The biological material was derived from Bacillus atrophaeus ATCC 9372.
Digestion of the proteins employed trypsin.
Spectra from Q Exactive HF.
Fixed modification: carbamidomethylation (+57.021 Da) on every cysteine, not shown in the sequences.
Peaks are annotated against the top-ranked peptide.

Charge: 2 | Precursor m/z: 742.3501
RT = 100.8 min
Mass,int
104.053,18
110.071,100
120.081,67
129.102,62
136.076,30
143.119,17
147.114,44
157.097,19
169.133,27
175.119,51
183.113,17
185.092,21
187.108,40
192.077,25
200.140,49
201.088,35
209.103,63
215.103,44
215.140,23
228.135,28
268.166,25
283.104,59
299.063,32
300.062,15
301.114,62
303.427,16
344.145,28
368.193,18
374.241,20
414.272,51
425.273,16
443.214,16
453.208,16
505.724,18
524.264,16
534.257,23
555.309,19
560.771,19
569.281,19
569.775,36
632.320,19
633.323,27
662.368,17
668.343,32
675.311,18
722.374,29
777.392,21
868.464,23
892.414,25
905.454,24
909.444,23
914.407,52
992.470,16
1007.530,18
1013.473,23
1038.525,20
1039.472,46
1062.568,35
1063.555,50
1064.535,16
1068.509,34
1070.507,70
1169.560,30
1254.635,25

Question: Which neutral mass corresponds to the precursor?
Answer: Subtract 1.00728 from the m/z and multiply the result by 2: 1482.686 Da.

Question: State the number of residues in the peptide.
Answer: Residue count: 13.

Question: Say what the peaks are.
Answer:
147.114,y1 +K
374.241,y3 +NI
668.343,y5 +YM
914.407,y7 +MD
1013.473,y8 +V
1070.507,y9 +G
301.114,b3 +EGN
129.102,y1-H2O
283.104,b3-H2O
453.208,b5-H2O
104.053,Imm-M
136.076,Imm-Y

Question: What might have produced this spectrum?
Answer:
  EGNIGVMDYMNIK, probability 0.99

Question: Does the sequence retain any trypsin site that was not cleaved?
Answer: Missed cleavages: none.